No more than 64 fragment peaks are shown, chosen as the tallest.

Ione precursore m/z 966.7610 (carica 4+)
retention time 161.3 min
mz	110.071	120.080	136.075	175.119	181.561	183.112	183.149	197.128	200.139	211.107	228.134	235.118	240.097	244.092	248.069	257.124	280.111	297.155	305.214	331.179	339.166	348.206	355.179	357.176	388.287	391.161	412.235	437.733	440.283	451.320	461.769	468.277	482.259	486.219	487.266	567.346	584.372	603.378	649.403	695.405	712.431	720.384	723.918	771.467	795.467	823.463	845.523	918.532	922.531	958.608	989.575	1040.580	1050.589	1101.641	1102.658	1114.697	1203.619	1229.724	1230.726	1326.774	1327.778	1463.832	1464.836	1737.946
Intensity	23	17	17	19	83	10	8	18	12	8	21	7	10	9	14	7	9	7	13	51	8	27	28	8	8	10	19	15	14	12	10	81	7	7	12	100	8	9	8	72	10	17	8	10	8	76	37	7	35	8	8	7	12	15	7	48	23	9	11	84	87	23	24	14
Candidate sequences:
- [TMTpro]-YVQQVQVSC[Carbamidomethyl]FNELEVC[Carbamidomethyl]IHPDGVIPVLTFLR 99%
Modified residues: a TMTpro tag on the N-terminus, carbamidomethylation on C9 and carbamidomethylation on C16
Formula: C169[13C]7H276N42[15N]2O49S2
Monoisotopic mass: 3863.0075 Da
Mass error: +1.9 ppm
Cleavages seen: 14 of 29
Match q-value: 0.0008
Observed mass: 3863.015 Da
Order taken from the database: V7-I17, G21-V22, P24-V25, L26-L29
Fragment annotation: y1+ 175.12 | y5+ 649.40 | y7+ 845.52 | y8+ 958.61 | y10+ 1114.70 | y11+ 1229.72 | y12+ 1326.77 | y13+ 1463.83 | b1+ 468.28 | b2+ 567.35 | b3+ 695.41 | b4+ 823.46 | b5+ 922.53 | b6+ 1050.59 | a1+ 440.28 | a4+ 795.47 | int(PV) 197.13 | int(VQ-CO) 200.14 | int(VQ) 228.13 | int(HP) 235.12 | int(NE) 244.09 | int(SC[Carbamidomethyl]) 248.07 | int(QQ) 257.12 | int(NEL-H2O) 339.17 | int(IHP) 348.21 | int(NEL) 357.18 | int(FNE) 391.16 | int(PDGVI) 482.26 | int(NELE) 486.22 | immonium H 110.07 | immonium F 120.08 | immonium Y 136.08 | tag ion 305.21 | y11+ iso1 1230.73 | y12+ iso1 1327.78 | y13+ iso1 1464.84

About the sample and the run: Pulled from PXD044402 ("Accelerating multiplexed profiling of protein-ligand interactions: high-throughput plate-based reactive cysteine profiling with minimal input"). The specimen is from Homo sapiens. Conditions of this sample: strain: HEK293T; material: cell lysate; extract: DBIA-labelled cysteine peptides, streptavidin enrichment. The proteins underwent trypsin digestion. Peptides were fragmented with HCD and the spectra were recorded on Orbitrap Eclipse.